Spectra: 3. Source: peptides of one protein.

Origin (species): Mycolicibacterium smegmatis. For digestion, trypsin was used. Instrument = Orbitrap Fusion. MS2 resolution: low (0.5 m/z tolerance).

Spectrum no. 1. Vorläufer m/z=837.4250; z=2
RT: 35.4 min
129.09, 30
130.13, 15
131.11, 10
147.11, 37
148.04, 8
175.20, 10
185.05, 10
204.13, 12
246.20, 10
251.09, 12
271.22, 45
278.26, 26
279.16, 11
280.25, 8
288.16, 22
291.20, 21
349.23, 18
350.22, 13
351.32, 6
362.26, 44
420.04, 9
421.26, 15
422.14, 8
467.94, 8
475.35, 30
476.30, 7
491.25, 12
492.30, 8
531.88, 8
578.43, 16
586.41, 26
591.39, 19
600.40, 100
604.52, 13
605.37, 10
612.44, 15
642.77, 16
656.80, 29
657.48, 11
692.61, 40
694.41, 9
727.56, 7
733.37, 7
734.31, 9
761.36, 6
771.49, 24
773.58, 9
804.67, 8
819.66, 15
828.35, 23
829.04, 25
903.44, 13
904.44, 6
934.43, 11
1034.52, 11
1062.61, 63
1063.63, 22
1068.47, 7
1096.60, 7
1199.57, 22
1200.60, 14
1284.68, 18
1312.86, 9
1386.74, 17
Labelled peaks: 147.11: y_1, 204.13: y_2, 291.20: y_3, 362.26: y_4, 475.35: y_5, 612.44: y_6, 903.44: y_8, 1386.74: y_13, 288.16: b_2, 771.49: b_7, 934.43: b_8, 467.94: b_8++, 1062.61: b_9, 531.88: b_9++, 1199.57: b_10, 600.40: b_10++, 692.61: b_12++, 129.09: y_1-H2O, 271.22: b_2-NH3, 1034.52: a_9, 1284.68: a_11, 828.35: precursor-H2O++, 476.30: y_5 13C, 904.44: y_8 13C, 1063.63: b_9 13C
Candidate: MRPALSDYQHLASGK
How sure: 0.99

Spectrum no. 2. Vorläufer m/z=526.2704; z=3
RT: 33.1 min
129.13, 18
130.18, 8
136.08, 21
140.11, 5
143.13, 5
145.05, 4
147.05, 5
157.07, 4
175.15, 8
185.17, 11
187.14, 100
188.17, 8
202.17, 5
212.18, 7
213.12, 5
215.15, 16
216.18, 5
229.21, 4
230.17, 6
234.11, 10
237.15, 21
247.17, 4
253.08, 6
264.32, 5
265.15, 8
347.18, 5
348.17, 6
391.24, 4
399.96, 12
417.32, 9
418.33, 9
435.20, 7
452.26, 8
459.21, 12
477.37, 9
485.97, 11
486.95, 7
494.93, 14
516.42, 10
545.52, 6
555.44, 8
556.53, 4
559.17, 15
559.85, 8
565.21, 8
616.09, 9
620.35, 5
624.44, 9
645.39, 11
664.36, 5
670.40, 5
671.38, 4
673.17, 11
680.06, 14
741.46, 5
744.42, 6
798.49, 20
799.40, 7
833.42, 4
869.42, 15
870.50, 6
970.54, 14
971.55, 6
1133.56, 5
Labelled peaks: 147.05: y_1, 234.11: y_2, 347.18: y_3, 418.33: y_4, 555.44: y_5, 670.40: y_6, 741.46: y_7, 798.49: y_8, 399.96: y_8++, 869.42: y_9, 435.20: y_9++, 970.54: y_10, 485.97: y_10++, 1133.56: y_11, 215.15: b_2, 616.09: b_12++, 129.13: y_1-H2O, 187.14: a_2, 136.08: imm Y, 799.40: y_8 13C, 870.50: y_9 13C, 971.55: y_10 13C
Candidate: TLQTYTAGADHALSK
How sure: 0.99

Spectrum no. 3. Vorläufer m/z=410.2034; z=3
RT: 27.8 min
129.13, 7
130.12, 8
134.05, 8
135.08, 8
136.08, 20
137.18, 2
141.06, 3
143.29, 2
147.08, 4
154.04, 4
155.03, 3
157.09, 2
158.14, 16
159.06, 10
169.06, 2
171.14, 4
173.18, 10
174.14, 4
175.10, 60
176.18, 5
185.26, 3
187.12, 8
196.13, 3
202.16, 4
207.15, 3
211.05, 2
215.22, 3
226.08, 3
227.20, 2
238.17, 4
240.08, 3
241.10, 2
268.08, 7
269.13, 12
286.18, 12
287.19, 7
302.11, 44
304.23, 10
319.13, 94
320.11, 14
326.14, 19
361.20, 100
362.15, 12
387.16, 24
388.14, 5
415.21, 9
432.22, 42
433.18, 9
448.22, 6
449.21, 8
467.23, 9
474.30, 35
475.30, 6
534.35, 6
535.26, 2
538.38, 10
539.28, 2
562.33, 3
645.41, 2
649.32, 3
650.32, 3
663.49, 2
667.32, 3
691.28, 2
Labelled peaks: 175.10: y_1, 304.23: y_2, 467.23: y_3, 538.38: y_4, 667.32: y_5, 286.18: b_2, 562.33: b_4, 691.28: b_5, 157.09: y_1-H2O, 158.14: y_1-NH3, 269.13: b_2-NH3, 432.22: b_3-NH3, 136.08: imm Y, 433.18: b_3-NH3 13C, 539.28: y_4 13C
Candidate: ERYIEAYER
How sure: 0.99

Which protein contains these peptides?
Phosphoribosylaminoimidazole-succinocarboxamide synthase (purC, A0R4I0).

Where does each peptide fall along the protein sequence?
MRPALSDYQHLASGK (1-15), TLQTYTAGADHALSK (180-194), ERYIEAYER (279-287).

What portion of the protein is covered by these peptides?
Coverage = 39/299 residues = 13%.